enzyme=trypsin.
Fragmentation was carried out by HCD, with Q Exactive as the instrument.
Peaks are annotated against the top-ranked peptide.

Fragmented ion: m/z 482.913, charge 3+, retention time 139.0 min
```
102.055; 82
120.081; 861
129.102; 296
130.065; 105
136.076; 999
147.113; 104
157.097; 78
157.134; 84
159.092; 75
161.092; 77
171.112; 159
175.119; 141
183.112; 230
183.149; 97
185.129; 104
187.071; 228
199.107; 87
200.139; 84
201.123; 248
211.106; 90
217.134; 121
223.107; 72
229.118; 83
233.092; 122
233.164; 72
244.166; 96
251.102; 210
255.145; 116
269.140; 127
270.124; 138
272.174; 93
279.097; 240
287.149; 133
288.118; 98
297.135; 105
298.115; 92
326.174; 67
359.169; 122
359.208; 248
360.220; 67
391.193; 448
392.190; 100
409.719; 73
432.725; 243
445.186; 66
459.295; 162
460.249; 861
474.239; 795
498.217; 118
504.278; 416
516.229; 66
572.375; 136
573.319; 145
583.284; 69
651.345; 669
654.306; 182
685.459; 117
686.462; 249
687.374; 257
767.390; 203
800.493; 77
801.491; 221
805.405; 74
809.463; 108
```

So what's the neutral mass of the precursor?
1445.717 Da. Working: subtract the proton mass 1.00728 from the m/z, then multiply by 3.

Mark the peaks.
y4 = 460.249, immonium F = 120.081, y6 = 687.374, y3 = 359.208, y1 = 175.119, internal PFN = 359.169, b5-H2O = 498.217, y2-NH3 = 255.145, y2 = 272.174, a1 = 102.055, b5 = 516.229

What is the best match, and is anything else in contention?
- ELGDTPFNITSPR (confidence 99%)

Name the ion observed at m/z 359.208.
At m/z 359.208: y3, corresponding to the last 3 residues (SPR), charge 1+.